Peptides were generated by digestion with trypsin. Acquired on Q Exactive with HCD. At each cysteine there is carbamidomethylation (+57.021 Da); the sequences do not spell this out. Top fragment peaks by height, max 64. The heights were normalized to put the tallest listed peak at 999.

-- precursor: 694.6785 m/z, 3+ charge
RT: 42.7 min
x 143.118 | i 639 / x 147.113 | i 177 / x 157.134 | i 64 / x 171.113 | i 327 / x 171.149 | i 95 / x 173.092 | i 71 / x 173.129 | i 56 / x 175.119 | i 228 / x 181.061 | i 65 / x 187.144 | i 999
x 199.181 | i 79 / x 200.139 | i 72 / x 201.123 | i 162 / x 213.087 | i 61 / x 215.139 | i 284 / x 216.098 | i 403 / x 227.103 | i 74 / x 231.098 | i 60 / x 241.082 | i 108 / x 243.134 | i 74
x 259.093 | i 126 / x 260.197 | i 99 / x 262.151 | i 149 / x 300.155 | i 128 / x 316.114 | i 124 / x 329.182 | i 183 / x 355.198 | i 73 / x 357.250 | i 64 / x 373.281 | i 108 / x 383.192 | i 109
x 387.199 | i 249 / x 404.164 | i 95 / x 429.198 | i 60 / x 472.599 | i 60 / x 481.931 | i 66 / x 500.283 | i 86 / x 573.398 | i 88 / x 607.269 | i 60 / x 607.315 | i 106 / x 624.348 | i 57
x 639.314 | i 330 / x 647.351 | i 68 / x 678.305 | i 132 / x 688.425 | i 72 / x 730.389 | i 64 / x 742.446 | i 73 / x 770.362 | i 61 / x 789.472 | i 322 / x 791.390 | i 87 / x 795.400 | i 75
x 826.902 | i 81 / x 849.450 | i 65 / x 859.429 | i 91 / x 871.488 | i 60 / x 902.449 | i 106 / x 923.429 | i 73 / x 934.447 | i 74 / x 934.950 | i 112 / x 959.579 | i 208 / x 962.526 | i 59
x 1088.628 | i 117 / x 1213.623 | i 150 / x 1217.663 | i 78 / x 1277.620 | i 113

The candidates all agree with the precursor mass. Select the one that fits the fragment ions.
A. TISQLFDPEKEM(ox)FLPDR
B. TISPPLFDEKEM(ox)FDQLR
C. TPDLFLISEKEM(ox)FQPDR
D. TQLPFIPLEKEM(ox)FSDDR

Candidate A, TISQLFDPEKEM(ox)FLPDR. The b and y ion matches total 11 for A, 3 for B, 2 for C and 1 for D.

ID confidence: confident
Annotation: y1 (175.119), a2 (187.144), b2 (215.139), int ISQ (329.182), int PEK (355.198), y3 (387.199), y4 (500.283), y10-CH4SO²⁺ (607.315), y10²⁺ (639.314), y5 (647.351), y6-CH4SO (730.389), y12²⁺ (770.362), y13²⁺ (826.902), y7-CH4SO (859.429), y15-CH4SO²⁺ (902.449), y7 (923.429), y15²⁺ (934.447), y15²⁺ M+1 (934.950), y10-CH4SO (1213.623), y10 (1277.620)